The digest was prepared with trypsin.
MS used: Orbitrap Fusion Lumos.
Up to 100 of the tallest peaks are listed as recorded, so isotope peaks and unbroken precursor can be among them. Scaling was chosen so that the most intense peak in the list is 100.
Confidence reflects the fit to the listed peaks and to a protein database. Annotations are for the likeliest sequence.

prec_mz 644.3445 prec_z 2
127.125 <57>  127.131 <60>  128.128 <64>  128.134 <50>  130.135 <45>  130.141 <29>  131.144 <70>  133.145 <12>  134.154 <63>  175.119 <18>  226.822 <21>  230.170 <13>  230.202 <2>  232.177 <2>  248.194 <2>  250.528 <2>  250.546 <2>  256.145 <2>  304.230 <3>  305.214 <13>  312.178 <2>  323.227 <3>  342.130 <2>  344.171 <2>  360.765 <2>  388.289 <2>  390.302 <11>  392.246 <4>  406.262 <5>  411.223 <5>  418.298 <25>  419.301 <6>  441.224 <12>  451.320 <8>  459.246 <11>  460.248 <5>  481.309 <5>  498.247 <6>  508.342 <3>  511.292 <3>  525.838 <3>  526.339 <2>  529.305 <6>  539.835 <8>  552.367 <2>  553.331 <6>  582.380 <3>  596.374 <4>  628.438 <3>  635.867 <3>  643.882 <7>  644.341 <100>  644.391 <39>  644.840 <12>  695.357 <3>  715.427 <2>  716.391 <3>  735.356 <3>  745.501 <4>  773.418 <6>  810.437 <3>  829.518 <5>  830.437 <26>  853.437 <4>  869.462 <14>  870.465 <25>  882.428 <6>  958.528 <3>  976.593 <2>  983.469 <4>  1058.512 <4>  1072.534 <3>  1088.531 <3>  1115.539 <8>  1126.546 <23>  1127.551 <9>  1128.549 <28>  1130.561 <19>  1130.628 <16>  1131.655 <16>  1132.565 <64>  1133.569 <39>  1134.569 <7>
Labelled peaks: 175.119 -> y1 +R | 735.356 -> y6 | 882.428 -> y7 +F | 406.262 -> b1 +[TMTpro]-T | 553.331 -> b2 +F | 716.391 -> b3 +Y | 773.418 -> b4 +G | 830.437 -> b5 +G | 344.171 -> y2-NH3 | 441.224 -> y3-NH3 | 498.247 -> y4-NH3 | 644.341 -> precursor++ | 305.214 -> whole tag | 127.125 -> reporter ion | 127.131 -> reporter ion | 128.128 -> reporter ion | 128.134 -> reporter ion | 130.135 -> reporter ion | 130.141 -> reporter ion | 131.144 -> reporter ion | 133.145 -> reporter ion | 134.154 -> reporter ion | 644.840 -> precursor++ 13C
Call: [TMTpro]-TFYGGPWR - 0.99
Mods: a TMTpro tag on the N-terminus
Monoisotopic mass: 1286.6732 Da
Error: +0.9 ppm
Intensity explained: 55%
Bond coverage: 6 of 7
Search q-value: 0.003
Precursor neutral mass: 1286.674 Da